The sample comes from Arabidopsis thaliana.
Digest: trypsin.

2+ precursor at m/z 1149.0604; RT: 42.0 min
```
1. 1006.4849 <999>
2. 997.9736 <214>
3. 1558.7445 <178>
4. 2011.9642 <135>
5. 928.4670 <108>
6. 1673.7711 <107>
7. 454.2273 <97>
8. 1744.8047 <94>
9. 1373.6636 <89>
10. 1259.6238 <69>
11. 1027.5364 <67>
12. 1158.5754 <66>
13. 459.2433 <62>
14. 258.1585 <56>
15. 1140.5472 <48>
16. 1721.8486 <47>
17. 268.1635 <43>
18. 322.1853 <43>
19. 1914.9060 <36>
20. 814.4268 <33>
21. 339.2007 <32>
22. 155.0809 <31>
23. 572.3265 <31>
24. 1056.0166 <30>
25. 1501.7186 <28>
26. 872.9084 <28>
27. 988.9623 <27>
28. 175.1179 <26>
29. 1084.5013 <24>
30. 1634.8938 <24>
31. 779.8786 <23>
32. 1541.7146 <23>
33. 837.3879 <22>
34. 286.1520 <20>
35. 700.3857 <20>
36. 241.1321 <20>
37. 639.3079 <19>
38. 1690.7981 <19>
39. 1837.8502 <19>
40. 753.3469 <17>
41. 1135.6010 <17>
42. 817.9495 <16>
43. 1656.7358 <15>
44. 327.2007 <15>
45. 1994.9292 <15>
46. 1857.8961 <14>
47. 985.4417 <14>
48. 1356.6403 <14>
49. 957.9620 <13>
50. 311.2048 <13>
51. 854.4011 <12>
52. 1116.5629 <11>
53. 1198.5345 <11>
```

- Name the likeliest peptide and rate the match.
  1. WVPGLADGQNTMVNNQLHFR: 0.99

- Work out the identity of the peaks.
  - internal PG, 155.0809
- y1, 175.1179
- a2, 258.1585
- internal PGL, 268.1635
- b2, 286.1520
- y2, 322.1853
- internal PGLA, 339.2007
- internal PGLAD, 454.2273
- y3, 459.2433
- y4, 572.3265
- y5, 700.3857
- y13++, 779.8786
- y6, 814.4268
- y14++, 837.3879
- y15++, 872.9084
- y7, 928.4670
- y17++, 957.9620
- y18-NH3++, 997.9736
- y18++, 1006.4849
- y8, 1027.5364
- y19++, 1056.0166
- prec-NH3++, 1140.5472
- y9, 1158.5754
- y10, 1259.6238
- y11-NH3, 1356.6403
- y11, 1373.6636
- y12, 1501.7186
- y13-NH3, 1541.7146
- y13, 1558.7445
- y14-NH3, 1656.7358
- y14, 1673.7711
- y15, 1744.8047
- y16, 1857.8961
- y17, 1914.9060
- y18-NH3, 1994.9292
- y18, 2011.9642